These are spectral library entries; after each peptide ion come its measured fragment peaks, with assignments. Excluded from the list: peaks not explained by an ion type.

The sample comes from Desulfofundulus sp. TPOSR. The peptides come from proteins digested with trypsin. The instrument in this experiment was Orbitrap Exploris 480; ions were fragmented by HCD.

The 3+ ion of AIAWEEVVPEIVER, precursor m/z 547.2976
157.134,0.17 a2
159.092,0.05 imm(W)
175.121,0.07 y1
185.131,0.06 b2
199.109,0.09 PE-CO internal
227.104,0.10 PE internal
230.132,0.03 AW-CO internal
258.127,0.07 AW internal
362.704,0.04 y6-H2O++
371.711,0.60 y6++
387.171,0.04 AWE internal
403.235,0.07 y3
421.247,0.04 y7++
516.317,0.28 y4
645.361,0.27 y5
700.337,0.14 b6
742.413,1.00 y6
771.410,0.04 a7
799.402,0.09 b7
841.489,0.08 y7
940.555,0.04 y8
Conf.: 0.99

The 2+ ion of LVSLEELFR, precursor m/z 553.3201
175.120,0.05 y1
185.166,0.49 a2
213.160,0.18 b2
282.182,0.03 b3-H2O
300.194,0.06 b3
435.274,0.05 y3
564.318,0.08 y4
693.362,0.19 y5
806.445,0.08 y6
893.476,1.00 y7
992.551,0.11 y8
Conf.: 0.99

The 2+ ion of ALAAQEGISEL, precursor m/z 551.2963
101.072,0.05 imm(Q)
102.056,0.39 imm(E)
132.103,1.00 y1
143.082,0.04 AA internal
157.135,0.57 a2
185.129,0.56 b2
187.072,0.04 EG internal
189.088,0.38 SE-CO internal
199.073,0.19 SE-H2O internal
200.105,0.09 AQ internal
201.125,0.05 IS internal
217.083,0.96 SE internal
243.135,0.69 y2-H2O
256.168,0.31 b3
258.110,0.11 QE internal
261.146,0.11 y2
271.142,0.11 AAQ internal
299.209,0.06 a4
300.158,0.04 EGI internal
315.133,0.12 QEG internal
327.203,0.14 b4
329.148,0.08 AQE internal
330.168,0.16 y3-H2O
348.177,0.20 y3
384.227,0.05 LAAQ internal
387.192,0.07 EGIS internal
455.265,0.11 b5
542.299,0.07 parent-H2O++
584.312,0.17 b6
613.334,0.05 a7
623.314,0.06 b7-H2O
624.311,0.07 b7-NH3
629.325,0.04 y6-H2O
641.329,0.43 b7
647.331,0.04 y6
726.414,0.08 a8
736.400,0.05 b8-H2O
754.411,0.10 b8
823.432,0.09 b9-H2O
841.442,0.04 b9
917.463,0.05 y9
Conf.: 0.99

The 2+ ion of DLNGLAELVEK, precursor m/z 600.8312
129.103,0.18 y1-H2O
130.087,0.05 y1-NH3
147.114,0.13 y1
172.072,0.06 NG internal
201.124,1.00 a2
228.136,0.05 LN internal
229.120,0.28 b2
276.156,0.08 y2
285.159,0.08 LNG internal
314.170,0.08 LAE internal
375.226,0.10 y3
400.183,0.13 b4
488.307,0.07 y4
617.354,0.18 y5
670.378,0.06 y6-H2O
688.391,0.49 y6
801.477,0.11 y7
858.500,0.31 y8
955.517,0.11 y9-NH3
972.534,0.34 y9
Conf.: 0.99